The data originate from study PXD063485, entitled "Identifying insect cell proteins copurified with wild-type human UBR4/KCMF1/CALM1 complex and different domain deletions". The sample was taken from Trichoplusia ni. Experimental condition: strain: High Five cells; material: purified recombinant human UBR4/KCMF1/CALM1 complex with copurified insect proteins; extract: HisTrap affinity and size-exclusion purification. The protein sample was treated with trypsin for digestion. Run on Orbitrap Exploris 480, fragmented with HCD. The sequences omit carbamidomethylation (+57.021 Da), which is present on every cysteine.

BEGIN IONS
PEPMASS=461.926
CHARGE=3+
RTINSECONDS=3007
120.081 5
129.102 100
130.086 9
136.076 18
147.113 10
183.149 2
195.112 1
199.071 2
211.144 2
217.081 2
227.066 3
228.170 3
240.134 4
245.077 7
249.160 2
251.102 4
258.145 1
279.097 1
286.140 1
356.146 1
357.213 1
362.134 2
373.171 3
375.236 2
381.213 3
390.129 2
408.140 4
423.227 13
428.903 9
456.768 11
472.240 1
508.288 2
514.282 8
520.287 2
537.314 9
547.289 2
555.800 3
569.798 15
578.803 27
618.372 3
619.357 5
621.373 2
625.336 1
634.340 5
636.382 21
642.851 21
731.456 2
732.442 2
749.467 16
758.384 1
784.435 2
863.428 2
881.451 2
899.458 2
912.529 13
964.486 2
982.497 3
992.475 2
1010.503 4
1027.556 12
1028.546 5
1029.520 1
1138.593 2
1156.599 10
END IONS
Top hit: VKEDYLVRSFK, probability 0.99
PTMs: none
Chemical formula: C64H102N16O18
Explained intensity: 86%
Cleavages seen: 9 of 10
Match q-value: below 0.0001
Protein match: AT-rich interactive domain-containing protein 4A isoform X2 (LOC113504862, A0A7E5WQX1)
Residues: 203-213
Protein's organism: Trichoplusia ni
Order not shown by the fragments: S9-F10
Labelled peaks: y1-H2O 129.102, y9++ 578.803, y5 636.382, y10++ 642.851, immonium Y 136.076, y6 749.467, y9-H2O++ 569.798, y7 912.529, y8 1027.556, y7++ 456.768, y9 1156.599, y1 147.113, y1-NH3 130.086, y4 537.314, y10+++ 428.903, y8++ 514.282, int. ED 245.077, y5-NH3 619.357, immonium F 120.081, y10-NH3++ 634.340, int. EDY 408.140, int. DY-CO 251.102, int. KE-H2O 240.134, int. ED-H2O 227.066, y5-H2O 618.372, y3 381.213, int. KED 373.171, b2 228.170, b2-NH3 211.144, int. ED-CO 217.081, y9-H2O 1138.593, y4-NH3 520.287, int. EDY-H2O 390.129, y6-NH3 732.442, y6++ 375.236, y6-H2O 731.456, b3 357.213, int. KE 258.145, b4 472.240, int. DY 279.097